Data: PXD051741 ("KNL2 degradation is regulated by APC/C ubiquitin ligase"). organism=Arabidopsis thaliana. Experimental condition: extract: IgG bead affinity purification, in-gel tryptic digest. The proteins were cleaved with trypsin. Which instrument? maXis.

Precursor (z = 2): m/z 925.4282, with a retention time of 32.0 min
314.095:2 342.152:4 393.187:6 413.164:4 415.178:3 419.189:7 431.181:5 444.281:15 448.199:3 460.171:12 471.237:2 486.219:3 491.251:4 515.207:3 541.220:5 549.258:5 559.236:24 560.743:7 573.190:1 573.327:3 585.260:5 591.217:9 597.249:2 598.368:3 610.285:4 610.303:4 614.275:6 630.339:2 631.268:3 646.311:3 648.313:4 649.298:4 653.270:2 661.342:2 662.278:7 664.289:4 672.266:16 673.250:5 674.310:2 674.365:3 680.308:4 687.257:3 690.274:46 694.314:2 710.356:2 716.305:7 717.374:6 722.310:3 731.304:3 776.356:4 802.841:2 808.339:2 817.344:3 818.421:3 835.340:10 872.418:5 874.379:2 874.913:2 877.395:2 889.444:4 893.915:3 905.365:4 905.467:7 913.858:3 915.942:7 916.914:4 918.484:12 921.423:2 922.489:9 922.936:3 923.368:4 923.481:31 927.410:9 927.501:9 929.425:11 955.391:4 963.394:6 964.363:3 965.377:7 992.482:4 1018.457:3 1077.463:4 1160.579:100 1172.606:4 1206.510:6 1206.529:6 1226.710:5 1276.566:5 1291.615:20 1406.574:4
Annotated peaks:
- y4+, 444.281
- y5+, 573.327
- y7+, 717.374
- y8+, 818.421
- y9+, 905.467
- y10+, 992.482
- y12+, 1160.579
- y13+, 1291.615
- y13++, 646.311
- y14++, 710.356
- b4+, 431.181
- b5+, 559.236
- b6+, 690.274
- b14+, 1406.574
- b4-H2O+, 413.164
- b5-H2O+, 541.220
- b6-H2O+, 672.266
- b6-NH3+, 673.250
- a6+, 662.278
- p-NH3++, 916.914
- int DDTQ, 460.171
Match: VDDTQMPASSTGSEPLSK (0.99)
Calculated mass: 1848.8411 Da; Precursor error: +0.4 ppm; Share of listed intensity explained: 48%; Bonds covered: 9 of 17; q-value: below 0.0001; Protein: Phosphatidylinositol 3,4,5-trisphosphate 3-phosphatase and protein-tyrosine-phosphatase PTEN2B (PTEN2B, Q8H106); Species: Arabidopsis thaliana; Residues the ladder does not order: V1-T4, P7-A8, G12-S13, P15-K18